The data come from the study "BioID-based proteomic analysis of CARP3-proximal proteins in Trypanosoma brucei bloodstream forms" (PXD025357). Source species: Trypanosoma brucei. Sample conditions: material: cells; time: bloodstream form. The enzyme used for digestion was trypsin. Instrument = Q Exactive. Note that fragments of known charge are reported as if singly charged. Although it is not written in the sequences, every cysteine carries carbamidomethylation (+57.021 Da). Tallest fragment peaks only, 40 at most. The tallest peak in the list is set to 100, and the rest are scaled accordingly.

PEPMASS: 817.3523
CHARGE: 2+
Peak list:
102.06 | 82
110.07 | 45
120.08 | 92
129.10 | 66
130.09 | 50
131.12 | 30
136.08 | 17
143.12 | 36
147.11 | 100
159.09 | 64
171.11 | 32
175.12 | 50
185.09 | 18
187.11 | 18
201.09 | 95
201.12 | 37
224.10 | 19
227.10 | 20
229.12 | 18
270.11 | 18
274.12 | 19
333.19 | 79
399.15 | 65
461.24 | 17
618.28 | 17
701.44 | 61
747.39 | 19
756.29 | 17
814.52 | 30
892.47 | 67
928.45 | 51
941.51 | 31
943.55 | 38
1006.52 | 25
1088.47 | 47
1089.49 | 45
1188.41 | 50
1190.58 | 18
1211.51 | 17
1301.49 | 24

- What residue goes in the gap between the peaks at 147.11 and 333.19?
  The step is 186.08; tryptophan (W) has residue mass 186.08 and matches it.

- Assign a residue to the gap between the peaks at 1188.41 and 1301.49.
  Measured gap 113.08 versus residue mass 113.08: a match to leucine or isoleucine (L/I).

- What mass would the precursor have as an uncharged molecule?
  Subtract 1.00728 from the m/z and multiply the result by 2: 1632.690 Da.

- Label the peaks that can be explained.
  102.06 = E immonium | 110.07 = H immonium | 120.08 = F immonium | 129.10 = y1-H2O | 130.09 = y1-NH3 | 147.11 = y1 | 159.09 = W immonium | 201.09 = int(AE) | 270.11 = b3 | 333.19 = y2 | 399.15 = b4 | 618.28 = y9++ | 928.45 = y7 | 1088.47 = y8 | 1188.41 = b10 | 1301.49 = b11

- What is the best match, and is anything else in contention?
  (-17.03)-QSAEFCSEHEIWK, probability 99%

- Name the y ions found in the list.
  y1, y2, y7, y8 and y9.